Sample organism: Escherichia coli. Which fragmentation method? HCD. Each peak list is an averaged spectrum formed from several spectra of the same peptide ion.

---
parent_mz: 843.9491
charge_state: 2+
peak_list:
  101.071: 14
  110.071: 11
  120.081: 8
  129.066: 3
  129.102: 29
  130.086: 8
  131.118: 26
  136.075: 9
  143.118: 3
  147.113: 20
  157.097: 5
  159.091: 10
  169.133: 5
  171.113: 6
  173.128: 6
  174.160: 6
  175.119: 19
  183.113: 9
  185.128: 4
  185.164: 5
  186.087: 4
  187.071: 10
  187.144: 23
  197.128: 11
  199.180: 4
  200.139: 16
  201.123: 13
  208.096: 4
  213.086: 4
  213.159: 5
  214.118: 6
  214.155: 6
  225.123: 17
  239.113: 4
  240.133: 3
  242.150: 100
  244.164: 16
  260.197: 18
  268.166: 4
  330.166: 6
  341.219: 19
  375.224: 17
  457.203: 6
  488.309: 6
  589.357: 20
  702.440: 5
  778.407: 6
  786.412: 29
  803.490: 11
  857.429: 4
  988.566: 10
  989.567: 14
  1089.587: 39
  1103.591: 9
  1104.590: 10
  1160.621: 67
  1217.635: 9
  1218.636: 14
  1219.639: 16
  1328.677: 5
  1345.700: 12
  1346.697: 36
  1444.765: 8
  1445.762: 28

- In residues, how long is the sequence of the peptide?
  It contains 16 residues.

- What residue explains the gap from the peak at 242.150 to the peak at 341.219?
  The two peaks differ by 99.069; this matches valine (V), residue mass 99.068.

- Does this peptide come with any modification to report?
  No.

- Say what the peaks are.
  147.113 → y_1
260.197 → y_2
375.224 → y_3
488.309 → y_4
589.357 → y_5
702.440 → y_6
803.490 → y_7
1104.590 → y_10
1218.636 → y_11
1346.697 → y_13
1445.762 → y_14
242.150 → b_2
341.219 → b_3
129.102 → y_1-H2O
130.086 → y_1-NH3
1328.677 → y_13-H2O
778.407 → y_15-H2O(2+)
225.123 → b_2-NH3
214.155 → a_2
129.066 → internal GA
157.097 → internal VG
186.087 → internal AN
187.071 → internal GE
330.166 → internal TID
101.071 → Imm-Q
1219.639 → y_11 isotope

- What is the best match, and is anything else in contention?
    IQVGANDGETITIDLK (prob. 99%)

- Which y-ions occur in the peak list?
  y1, y2, y3, y4, y5, y6, y7, y10, y11, y13 and y14.